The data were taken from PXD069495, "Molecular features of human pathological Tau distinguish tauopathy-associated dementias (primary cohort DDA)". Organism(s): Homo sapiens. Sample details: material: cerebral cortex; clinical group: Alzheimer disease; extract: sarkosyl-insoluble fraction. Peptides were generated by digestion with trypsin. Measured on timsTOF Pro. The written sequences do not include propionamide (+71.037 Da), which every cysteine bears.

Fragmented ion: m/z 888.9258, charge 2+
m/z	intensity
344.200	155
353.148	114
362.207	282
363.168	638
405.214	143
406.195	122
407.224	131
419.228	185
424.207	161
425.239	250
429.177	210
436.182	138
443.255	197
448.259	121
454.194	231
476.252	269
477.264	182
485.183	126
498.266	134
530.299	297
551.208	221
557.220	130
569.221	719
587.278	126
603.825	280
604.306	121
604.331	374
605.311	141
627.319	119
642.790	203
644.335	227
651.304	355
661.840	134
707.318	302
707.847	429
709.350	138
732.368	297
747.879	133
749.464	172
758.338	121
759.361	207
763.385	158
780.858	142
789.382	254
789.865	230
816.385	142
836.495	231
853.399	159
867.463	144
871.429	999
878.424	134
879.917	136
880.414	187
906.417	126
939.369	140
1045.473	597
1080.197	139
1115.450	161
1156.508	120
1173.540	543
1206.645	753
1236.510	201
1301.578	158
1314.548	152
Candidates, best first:
1) AQYLQQCPFEDHVK - very high, 99%
Mods: only the fixed ones
Mass error: +3.9 ppm
Cleavages seen: 9 of 13
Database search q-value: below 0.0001
Source protein: Albumin (ALB, P02768)
Protein's organism: Homo sapiens
Specificity: one end was not made by the enzyme
Order not fixed by the main ion series: P8-F9, D11-K14
Matched peaks: b3 (363.168); int. QYL (405.214); a4 (448.259); b4 (476.252); y4 (498.266); y9++ (587.278); b5 (604.306); y5 (627.319); y10-NH3++ (642.790); y10++ (651.304); y11++ (707.847); b6 (732.368); y12-NH3++ (780.858); y12++ (789.382); y13++ (853.399); y7 (871.429); a7 (878.424); parent-H2O++ (879.917); parent-NH3++ (880.414); b7 (906.417); y8 (1045.473); y9-NH3 (1156.508); y9 (1173.540); y10 (1301.578)